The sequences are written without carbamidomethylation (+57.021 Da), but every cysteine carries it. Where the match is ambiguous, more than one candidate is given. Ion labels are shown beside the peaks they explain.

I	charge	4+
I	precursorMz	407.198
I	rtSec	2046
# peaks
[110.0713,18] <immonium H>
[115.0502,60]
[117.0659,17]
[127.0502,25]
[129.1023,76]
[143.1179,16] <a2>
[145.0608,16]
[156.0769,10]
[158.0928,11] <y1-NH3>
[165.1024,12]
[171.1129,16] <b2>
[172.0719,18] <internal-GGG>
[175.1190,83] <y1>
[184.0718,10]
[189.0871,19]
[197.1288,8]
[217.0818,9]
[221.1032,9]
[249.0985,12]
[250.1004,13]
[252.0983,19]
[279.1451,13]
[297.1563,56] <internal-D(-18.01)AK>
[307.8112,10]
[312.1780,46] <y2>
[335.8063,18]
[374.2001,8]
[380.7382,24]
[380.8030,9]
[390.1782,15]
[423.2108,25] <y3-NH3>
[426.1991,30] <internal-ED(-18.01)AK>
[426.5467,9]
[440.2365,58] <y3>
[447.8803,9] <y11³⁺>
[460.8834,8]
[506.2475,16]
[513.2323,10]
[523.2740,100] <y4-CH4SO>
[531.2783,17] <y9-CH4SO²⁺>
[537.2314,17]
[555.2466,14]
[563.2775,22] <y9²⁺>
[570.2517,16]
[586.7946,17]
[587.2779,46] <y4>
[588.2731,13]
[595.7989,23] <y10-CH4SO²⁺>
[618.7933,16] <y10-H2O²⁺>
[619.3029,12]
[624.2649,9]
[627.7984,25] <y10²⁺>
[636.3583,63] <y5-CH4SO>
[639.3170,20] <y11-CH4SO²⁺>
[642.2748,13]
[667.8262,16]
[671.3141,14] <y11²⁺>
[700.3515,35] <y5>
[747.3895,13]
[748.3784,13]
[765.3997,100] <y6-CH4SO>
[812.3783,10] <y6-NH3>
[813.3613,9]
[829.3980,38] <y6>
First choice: LGGGSED(-18.01)AKEIM(+15.99)QHR
Certainty: 85%
Mods: dehydration on D7 and oxidation on M12; Chemical formula: C66H108N22O24S; Monoisotopic mass: 1624.7628 Da; From protein: RAC-alpha serine/threonine-protein kinase (AKT1, P31749)

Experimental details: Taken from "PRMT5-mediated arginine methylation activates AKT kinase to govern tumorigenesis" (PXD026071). Sample organism: Homo sapiens. The sample: strain: HEK293T; material: cells; genotype: HA-AKT1 overexpression; time: 48 h post transfection; extract: HA immunoprecipitation, AKT1 gel band. Proteolysis was carried out with trypsin. Instrument = Orbitrap Fusion Lumos; fragmentation = HCD.